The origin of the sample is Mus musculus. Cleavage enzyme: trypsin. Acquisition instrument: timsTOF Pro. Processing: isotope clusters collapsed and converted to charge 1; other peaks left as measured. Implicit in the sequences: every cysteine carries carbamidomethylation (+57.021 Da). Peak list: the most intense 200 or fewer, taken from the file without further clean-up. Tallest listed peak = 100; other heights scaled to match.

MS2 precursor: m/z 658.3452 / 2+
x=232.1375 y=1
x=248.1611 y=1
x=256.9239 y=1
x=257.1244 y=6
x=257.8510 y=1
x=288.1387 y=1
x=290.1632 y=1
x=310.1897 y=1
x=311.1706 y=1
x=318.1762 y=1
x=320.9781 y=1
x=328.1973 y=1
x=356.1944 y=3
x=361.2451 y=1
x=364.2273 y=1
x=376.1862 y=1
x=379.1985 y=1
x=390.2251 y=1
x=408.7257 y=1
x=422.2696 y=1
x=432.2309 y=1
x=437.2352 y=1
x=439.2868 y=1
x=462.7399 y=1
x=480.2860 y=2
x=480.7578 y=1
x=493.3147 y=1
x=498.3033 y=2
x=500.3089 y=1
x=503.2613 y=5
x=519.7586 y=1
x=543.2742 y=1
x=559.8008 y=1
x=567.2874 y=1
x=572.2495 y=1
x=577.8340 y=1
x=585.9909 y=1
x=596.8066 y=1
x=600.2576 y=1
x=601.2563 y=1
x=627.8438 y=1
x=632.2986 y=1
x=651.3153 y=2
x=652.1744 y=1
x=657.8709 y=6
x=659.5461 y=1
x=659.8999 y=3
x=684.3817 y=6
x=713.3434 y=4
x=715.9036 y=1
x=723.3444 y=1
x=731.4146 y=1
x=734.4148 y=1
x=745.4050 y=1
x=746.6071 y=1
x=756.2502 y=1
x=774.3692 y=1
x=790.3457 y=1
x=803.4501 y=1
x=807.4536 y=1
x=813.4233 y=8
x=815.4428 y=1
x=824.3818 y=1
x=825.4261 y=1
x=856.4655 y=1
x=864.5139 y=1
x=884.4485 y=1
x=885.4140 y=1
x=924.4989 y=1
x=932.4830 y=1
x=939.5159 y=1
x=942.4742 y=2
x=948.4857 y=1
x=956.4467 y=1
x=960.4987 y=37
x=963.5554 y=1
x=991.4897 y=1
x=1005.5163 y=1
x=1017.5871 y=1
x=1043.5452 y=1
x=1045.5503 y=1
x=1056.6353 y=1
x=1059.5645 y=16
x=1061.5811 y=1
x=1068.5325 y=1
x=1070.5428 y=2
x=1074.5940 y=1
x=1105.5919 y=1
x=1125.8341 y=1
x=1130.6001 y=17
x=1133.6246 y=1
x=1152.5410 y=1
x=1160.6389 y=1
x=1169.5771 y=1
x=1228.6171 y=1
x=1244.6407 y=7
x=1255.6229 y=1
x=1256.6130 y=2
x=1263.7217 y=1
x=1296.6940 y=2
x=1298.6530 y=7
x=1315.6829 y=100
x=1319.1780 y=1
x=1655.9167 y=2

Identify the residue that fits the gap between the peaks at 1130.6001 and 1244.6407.
The spacing of 114.0406 matches asparagine (N), whose residue mass is 114.0429.

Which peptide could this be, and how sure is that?
ANAVFEWHITK, probability 99%

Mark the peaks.
- 248.1611: y2
- 257.1244: b3
- 328.1973: a4
- 356.1944: b4
- 361.2451: y3
- 376.1862: VFE internal
- 498.3033: y4
- 503.2613: b5
- 600.2576: FEWH internal
- 632.2986: b6
- 684.3817: y5
- 813.4233: y6
- 942.4742: y7-H2O
- 960.4987: y7
- 1059.5645: y8
- 1068.5325: b9
- 1130.6001: y9
- 1152.5410: b10-NH3
- 1169.5771: b10
- 1244.6407: y10
- 1315.6829: p

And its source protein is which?
Peroxisomal multifunctional enzyme type 2 (Hsd17b4, P51660), residues 645 to 655.

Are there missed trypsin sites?
Missed sites: 0.

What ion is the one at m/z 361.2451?
You are looking at y3 at m/z 361.2451, which corresponds to the last 3 residues (ITK), charge 1+.